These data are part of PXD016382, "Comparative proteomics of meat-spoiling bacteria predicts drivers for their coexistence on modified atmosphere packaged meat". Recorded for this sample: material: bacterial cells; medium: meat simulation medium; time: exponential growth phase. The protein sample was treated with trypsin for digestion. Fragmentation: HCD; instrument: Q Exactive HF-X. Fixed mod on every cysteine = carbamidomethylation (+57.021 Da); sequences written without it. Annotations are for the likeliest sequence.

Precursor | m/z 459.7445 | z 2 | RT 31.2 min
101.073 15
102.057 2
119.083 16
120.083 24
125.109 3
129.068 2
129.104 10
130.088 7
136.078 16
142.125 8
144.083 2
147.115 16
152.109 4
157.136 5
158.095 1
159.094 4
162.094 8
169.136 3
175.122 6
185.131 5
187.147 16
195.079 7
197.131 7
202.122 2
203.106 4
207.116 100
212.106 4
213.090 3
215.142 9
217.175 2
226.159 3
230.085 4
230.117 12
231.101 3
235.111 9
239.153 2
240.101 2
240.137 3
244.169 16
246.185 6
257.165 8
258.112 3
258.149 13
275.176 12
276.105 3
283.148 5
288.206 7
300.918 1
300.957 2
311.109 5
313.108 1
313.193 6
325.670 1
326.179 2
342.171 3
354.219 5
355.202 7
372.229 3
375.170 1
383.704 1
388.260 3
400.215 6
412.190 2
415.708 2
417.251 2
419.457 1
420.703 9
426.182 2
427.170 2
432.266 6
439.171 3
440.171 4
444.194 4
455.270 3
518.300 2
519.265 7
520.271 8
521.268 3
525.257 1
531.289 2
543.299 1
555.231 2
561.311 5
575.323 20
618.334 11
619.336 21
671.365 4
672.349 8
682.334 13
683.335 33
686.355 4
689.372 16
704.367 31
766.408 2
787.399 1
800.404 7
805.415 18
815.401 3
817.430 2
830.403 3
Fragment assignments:
101.073 Q immonium
102.057 E immonium
129.104 y1-H2O
130.088 y1-NH3
147.115 y1
159.094 W immonium
202.122 a2
212.106 b2-H2O
213.090 b2-NH3
230.117 b2
246.185 y2
400.215 y6-H2O 2+
432.266 y3
543.299 y4-H2O
561.311 y4
671.365 y5-H2O
672.349 y5-NH3
689.372 y5
800.404 y6-NH3
817.430 y6
Proposed peptide: TQQEWVK
Probability correct: 90%
PTMs: none | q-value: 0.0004 | From protein: Cupin (BTBSAS_40007, A0A1D2K3K9) | Residues: 3-9 | Observed mass: 917.474 Da